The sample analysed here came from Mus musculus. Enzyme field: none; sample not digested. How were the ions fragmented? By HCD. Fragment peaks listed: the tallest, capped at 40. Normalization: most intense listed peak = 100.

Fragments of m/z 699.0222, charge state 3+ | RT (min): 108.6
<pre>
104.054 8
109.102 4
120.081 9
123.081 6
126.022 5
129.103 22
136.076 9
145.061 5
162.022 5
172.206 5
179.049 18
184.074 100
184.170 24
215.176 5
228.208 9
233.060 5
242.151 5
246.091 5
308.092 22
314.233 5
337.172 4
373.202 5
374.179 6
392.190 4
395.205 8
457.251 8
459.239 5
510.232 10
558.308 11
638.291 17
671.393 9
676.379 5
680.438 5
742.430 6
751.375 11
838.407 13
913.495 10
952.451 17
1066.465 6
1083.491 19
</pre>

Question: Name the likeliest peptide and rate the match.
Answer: AGKMAVLANGVMNSLQDRYG, 99%

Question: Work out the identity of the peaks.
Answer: 1083.491 y9; 638.291 y5; 952.451 y8; 838.407 y7; 751.375 y6; 558.308 b6; 913.495 b10; 510.232 y4; 136.076 immonium Y; 671.393 b7; 104.054 immonium M; 395.205 y3; 457.251 b10++; 742.430 b8; 1066.465 y9-NH3; 459.239 b5